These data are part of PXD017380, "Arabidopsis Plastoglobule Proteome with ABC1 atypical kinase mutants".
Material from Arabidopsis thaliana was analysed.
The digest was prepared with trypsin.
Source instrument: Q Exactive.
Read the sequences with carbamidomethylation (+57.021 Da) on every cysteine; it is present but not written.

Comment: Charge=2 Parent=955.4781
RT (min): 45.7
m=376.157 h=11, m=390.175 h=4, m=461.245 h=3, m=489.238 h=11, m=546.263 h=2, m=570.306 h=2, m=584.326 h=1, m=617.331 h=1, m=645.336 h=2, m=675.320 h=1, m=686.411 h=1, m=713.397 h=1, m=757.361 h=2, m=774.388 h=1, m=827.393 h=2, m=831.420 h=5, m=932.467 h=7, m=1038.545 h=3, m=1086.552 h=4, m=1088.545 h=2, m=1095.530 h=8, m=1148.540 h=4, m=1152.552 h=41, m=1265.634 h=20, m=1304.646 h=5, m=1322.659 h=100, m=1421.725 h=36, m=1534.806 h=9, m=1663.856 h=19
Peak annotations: 584.326 -> y4; 774.388 -> y5 +W[Trp->Kynurenin]; 831.420 -> y6 +G; 932.467 -> y7 +T; 1095.530 -> y8 +Y; 1152.552 -> y9 +G; 1265.634 -> y10 +L; 1322.659 -> y11 +G; 1421.725 -> y12 +V; 1534.806 -> y13 +L; 1663.856 -> y14 +E; 376.157 -> b3 +VM[Oxidation]E; 489.238 -> b4 +L; 645.336 -> b6 +VG; 757.361 -> y5-NH3; 1304.646 -> y11-H2O; 570.306 -> b5-H2O; 461.245 -> a4; 617.331 -> a6
First choice: VM[Oxidation]ELVGLGYTGW[Trp->Kynurenin]FVYR
Probability: 90%
PTMs: oxidation on M2 and oxidation to kynurenine on W12; Molecular formula: C90H132N20O24S; Mass error: -1.4 ppm; Intensity explained: 92%; Neutral mass: 1908.942 Da; Residues whose order the peaks leave open: V1-M2, F13-R16